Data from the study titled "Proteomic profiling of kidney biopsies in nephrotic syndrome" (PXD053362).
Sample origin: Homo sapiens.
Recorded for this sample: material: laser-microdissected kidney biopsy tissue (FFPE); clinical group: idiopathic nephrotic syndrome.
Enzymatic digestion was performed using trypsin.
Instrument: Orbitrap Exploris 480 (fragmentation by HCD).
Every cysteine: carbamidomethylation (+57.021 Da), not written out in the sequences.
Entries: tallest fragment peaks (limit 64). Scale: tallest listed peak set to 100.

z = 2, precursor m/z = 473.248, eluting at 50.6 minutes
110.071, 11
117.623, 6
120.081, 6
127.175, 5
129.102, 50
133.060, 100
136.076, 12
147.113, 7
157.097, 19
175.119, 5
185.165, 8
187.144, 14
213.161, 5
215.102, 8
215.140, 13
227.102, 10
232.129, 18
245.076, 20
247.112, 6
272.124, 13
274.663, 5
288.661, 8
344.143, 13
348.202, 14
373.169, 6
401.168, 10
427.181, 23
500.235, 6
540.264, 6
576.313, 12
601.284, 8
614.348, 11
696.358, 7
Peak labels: 133.060 y1 +N | 232.129 y2 +V | 157.097 b2 +GV | 272.124 b3 +D | 401.168 b4 +E | 500.235 b5 +V | 601.284 b6 +T | 215.102 y2-17 | 696.358 b7-18 | 129.102 a2 | 373.169 a4 | 185.165 int IV-28 | 187.144 int TI-28 | 213.161 int IV | 215.140 int TI | 245.076 int DE | 344.143 int VDE
Best match: GVDEVTIVN
Chance of being right: 99%
Alternative assignments: n/a
Mods: none
Matched intensity: 68%
Bond coverage: 7 of 8
Observed mass: 944.481 Da
Order not fixed by the main ion series: G1-V2